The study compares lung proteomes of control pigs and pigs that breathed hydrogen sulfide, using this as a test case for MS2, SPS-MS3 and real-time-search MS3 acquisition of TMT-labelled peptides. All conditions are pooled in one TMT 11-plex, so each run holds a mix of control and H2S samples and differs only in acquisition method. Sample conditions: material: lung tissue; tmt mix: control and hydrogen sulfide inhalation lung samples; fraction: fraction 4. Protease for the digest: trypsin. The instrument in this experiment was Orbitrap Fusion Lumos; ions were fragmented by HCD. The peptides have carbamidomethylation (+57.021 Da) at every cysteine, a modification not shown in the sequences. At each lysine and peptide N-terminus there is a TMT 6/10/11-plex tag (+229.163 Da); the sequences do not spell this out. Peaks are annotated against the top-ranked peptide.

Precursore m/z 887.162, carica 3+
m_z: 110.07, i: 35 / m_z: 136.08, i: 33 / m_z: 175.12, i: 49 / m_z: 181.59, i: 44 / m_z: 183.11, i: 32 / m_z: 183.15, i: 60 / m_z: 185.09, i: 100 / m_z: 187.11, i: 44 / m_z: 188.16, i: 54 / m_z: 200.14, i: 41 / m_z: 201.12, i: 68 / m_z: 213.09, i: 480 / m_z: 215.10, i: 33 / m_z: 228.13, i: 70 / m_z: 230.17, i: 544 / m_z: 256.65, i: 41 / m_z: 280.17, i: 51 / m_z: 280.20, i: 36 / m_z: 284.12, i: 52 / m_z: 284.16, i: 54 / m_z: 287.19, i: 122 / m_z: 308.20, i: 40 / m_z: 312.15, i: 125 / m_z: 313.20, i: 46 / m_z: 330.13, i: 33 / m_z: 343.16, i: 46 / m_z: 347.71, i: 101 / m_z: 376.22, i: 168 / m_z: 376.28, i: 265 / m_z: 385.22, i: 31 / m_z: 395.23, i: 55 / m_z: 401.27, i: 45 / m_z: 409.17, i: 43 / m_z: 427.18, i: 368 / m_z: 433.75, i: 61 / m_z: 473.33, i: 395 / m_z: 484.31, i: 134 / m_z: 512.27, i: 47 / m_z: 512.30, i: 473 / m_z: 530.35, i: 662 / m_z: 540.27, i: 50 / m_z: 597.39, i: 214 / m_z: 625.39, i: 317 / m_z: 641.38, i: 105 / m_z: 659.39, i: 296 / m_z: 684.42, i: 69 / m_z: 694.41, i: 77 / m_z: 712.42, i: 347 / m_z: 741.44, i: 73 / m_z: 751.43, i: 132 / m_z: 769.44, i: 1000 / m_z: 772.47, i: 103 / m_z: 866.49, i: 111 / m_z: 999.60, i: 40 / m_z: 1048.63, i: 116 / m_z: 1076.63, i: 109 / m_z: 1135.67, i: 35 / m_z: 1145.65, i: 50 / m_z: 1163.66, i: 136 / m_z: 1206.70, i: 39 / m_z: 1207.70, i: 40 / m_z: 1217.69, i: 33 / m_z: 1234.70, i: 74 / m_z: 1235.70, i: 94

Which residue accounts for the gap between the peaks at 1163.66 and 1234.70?
The gap comes to 71.04. The residue that fits is alanine (A), residue mass 71.04.

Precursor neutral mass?
2658.464 Da, i.e. (m/z − 1.00728) × 3.

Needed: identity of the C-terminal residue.
Lysine, i.e. K.

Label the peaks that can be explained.
y1 +K 376.28, y2 +P 473.33, y3 +G 530.35, y4 +E 659.39, y5 +L 772.47, y7 +LN 999.60, b1 +G 287.19, b3 +PQ 512.30, b4 +L 625.39, b5 +S 712.42, b6 +G 769.44, b7 +P 866.49, b9 +PI 1076.63, b10 +S 1163.66, b11 +A 1234.70, y4-18 641.38, b5-18 694.41, b6-18 751.43, b10-18 1145.65, a3 484.31, a4 597.39, a5 684.42, a6 741.44, a9 1048.63, a10 1135.67, a11 1206.70, LS-18 internal 183.11, PD-28 internal 185.09, DV-28 internal 187.11, LN-28 internal 200.14, LS internal 201.12, PD internal 213.09, DV internal 215.10, LN internal 228.13, APD internal 284.12, PPI internal 308.20, PDV internal 312.15, DVD internal 330.13, DLN internal 343.16, PPIS internal 395.23, PDVD internal 427.18, PDVDL internal 540.27, intact tag 230.17, a11 13C 1207.70, b11 13C 1235.70

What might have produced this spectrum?
GPQLSGPPISAPDVDLNLEGPK, 99%

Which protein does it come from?
AHNAK nucleoprotein (AHNAK, A0ABB5UP96), residues 5680 to 5701; number of other genes with the same peptide: 13.

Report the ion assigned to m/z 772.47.
The signal at m/z 772.47 is annotated y5: the last 5 residues (LEGPK), charge 1+.

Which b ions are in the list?
b1, b3, b4, b5, b6, b7, b9, b10 and b11.